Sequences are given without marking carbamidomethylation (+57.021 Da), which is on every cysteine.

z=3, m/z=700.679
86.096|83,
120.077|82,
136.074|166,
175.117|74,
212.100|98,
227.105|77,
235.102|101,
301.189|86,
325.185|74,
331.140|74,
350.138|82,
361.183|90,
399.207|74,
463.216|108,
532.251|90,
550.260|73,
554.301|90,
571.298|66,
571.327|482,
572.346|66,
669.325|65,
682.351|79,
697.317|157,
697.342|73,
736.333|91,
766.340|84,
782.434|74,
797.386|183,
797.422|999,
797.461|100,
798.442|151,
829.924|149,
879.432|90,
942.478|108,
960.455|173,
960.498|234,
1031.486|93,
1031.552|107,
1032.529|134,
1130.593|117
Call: FSDIYALCVAYPEPLGER [high]
Modified residues: only the fixed ones; Chemical formula: C96H142N22O29S; Explained intensity: 53%; From protein: Cullin-2 (CUL2, Q13617); Position in protein: 39-56; Taxon: Homo sapiens; Order taken from the database: F1-D3, Y5-A6, L7-C8, V9-Y11, P12-E13, P14-L15, G16-E17
Peak annotations:
86.096|83 immonium L/I,
120.077|82 unknown,
136.074|166 immonium Y,
175.117|74 y(1),
212.100|98 unknown,
227.105|77 int. PE,
235.102|101 unknown,
301.189|86 unknown,
325.185|74 unknown,
331.140|74 unknown,
350.138|82 b(3),
361.183|90 y(3),
399.207|74 y(7)^2,
463.216|108 b(4),
532.251|90 unknown,
550.260|73 unknown,
554.301|90 y(5)-NH3,
571.298|66 unknown,
571.327|482 y(5),
572.346|66 unknown,
669.325|65 a(6),
682.351|79 y(6)-H2O,
697.317|157 b(6),
697.342|73 unknown,
736.333|91 unknown,
766.340|84 unknown,
782.434|74 unknown,
797.386|183 unknown,
797.422|999 y(7),
797.461|100 unknown,
798.442|151 unknown,
829.924|149 unknown,
879.432|90 unknown,
942.478|108 y(8)-H2O,
960.455|173 unknown,
960.498|234 unknown,
1031.486|93 unknown,
1031.552|107 unknown,
1032.529|134 unknown,
1130.593|117 y(10)

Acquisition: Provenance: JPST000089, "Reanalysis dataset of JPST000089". This sample is of Homo sapiens origin. Sample details: strain: TIG-120; material: dermal fibroblast cells. Proteins were digested with trypsin. For these measurements the instrument was TripleTOF 5600.